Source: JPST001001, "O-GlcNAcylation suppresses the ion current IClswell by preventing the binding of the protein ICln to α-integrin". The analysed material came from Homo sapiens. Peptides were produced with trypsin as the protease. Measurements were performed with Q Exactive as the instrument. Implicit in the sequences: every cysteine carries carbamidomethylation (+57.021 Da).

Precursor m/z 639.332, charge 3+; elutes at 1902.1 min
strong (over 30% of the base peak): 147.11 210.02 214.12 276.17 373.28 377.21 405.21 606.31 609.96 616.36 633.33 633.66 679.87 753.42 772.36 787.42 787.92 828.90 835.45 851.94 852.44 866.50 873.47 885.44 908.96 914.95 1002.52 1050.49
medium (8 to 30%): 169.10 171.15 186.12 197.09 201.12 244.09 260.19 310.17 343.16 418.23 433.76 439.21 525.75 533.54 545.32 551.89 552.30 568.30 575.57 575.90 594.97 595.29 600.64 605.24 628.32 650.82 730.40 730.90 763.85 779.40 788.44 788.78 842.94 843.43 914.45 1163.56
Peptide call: VNENTHNLQIHAGDILK
Reliability: 0.99
PTMs: none; Molecular formula: C82H134N26O27; Calculated mass: 1914.9912 Da; From protein: Archaemetzincin-2 (AMZ2, Q86W34); Precursor neutral mass: 1914.974 Da; Stretches of unproven order: H6-Q9, G13-D14
Fragment annotation: 147.11 is y1, 186.12 is a2, 197.09 is b2-NH3, 214.12 is b2, 244.09 is NE internal, 260.19 is y2, 343.16 is b3, 373.28 is y3, 377.21 is y7 2+, 433.76 is y8 2+, 525.75 is b9 2+, 545.32 is y5, 568.30 is y15 3+, 606.31 is y16 3+, 616.36 is y6, 633.33 is p-H2O 3+, 633.66 is p-NH3 3+, 650.82 is b11 2+, 679.87 is y12 2+, 730.40 is y13 2+, 730.90 is y13 2+ M+1, 753.42 is y7, 763.85 is b14-NH3 2+, 772.36 is b14 2+, 787.42 is y14 2+, 787.92 is y14 2+ M+1, 828.90 is b15 2+, 842.94 is y15-H2O 2+, 843.43 is y15-NH3 2+, 851.94 is y15 2+, 852.44 is y15 2+ M+1, 866.50 is y8, 885.44 is b16 2+, 908.96 is y16 2+, 1050.49 is b9, 1163.56 is b10